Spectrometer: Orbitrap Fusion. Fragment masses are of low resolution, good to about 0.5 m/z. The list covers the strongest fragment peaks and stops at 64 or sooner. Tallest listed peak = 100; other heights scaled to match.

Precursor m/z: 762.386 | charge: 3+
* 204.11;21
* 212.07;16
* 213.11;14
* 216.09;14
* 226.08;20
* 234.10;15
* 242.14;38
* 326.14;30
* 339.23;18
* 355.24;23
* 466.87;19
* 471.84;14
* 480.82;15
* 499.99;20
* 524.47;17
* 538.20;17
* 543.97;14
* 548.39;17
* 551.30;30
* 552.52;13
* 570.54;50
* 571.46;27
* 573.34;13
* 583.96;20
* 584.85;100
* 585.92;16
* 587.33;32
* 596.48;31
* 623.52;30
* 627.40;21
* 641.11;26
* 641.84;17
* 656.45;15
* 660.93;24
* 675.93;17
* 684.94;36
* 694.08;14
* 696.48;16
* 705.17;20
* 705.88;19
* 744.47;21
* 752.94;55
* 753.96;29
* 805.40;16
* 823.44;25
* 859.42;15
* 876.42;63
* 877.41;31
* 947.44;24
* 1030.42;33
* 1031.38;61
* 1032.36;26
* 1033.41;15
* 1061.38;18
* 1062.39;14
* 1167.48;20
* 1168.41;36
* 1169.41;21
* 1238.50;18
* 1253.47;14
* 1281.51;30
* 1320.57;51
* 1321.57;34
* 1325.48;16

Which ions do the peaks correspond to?
226.08 (y2 +AK[+8.0142]), 339.23 (y3 +L), 551.30 (y5 +PD), 876.42 (y8 +PNN), 947.44 (y9 +A), 1238.50 (y12 +GSF), 1325.48 (y13 +S), 684.94 (y20^3), 234.10 (b2 +K[+8.0142]P), 548.39 (b5 +NTV), 823.44 (b8 +STS), 480.82 (b9^2 +H), 524.47 (b10^2 +S), 596.48 (b12^2 +GS), 1030.42 (b20^2), 805.40 (b8-H2O), 543.97 (b11-H2O^2), 587.33 (b12-H2O^2), 660.93 (b13-H2O^2), 696.48 (b14-H2O^2), 877.41 (y8+i)

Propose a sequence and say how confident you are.
K[+8.0142]PNTVSTSHSGSFAPNNPDLAK[+8.0142]
Posterior probability: 0.99